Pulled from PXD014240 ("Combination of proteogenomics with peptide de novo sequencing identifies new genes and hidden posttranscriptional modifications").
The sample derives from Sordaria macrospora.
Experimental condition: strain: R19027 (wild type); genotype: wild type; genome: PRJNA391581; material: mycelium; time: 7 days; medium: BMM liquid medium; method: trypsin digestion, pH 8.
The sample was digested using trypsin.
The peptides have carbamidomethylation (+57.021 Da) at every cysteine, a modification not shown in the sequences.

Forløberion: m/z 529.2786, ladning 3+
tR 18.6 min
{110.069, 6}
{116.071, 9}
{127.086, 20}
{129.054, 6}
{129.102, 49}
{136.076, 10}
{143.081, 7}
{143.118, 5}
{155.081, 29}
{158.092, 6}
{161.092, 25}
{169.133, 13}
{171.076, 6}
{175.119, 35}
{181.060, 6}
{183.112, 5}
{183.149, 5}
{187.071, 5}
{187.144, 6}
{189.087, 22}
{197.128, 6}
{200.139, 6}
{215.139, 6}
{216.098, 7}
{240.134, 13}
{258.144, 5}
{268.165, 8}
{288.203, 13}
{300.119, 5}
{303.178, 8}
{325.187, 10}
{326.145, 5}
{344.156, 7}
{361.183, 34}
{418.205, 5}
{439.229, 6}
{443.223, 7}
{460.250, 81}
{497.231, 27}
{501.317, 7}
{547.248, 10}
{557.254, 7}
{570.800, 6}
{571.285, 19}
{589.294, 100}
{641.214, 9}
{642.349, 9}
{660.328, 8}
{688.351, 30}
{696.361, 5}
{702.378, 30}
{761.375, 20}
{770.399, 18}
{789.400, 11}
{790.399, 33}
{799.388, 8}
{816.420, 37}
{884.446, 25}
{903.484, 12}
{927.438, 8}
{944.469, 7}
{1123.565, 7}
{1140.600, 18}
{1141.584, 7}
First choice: TSEKPVQNLEVGER 99%
Modifications: none
Intensity explained: 57%
Cleavages seen: 9 of 13
Protein match: Sulfite reductase [NADPH] subunit beta (SMACR_07163, A0A8S8ZTY8)
Organism: Sordaria macrospora
Termini: one end was not made by the enzyme
Explained peaks:
- 175.12: y1 +R
- 361.18: y3 +GE
- 460.25: y4 +V
- 589.29: y5 +E
- 702.38: y6 +L
- 816.42: y7 +N
- 1140.60: y10 +PVQ
- 570.80: y10(2+)
- 189.09: b2 +TS
- 642.35: b6
- 770.40: b7 +Q
- 884.45: b8 +N
- 158.09: y1-NH3
- 344.16: y3-NH3
- 443.22: y4-NH3
- 571.29: y5-H2O
- 799.39: y7-NH3
- 1123.57: y10-NH3
- 171.08: b2-H2O
- 300.12: b3-H2O
- 161.09: a2
- 169.13: int(PV-CO)
- 187.07: int(GE)
- 197.13: int(PV)
- 240.13: int(EK-H2O)
- 258.14: int(EK)
- 325.19: int(PVQ)
- 439.23: int(PVQN)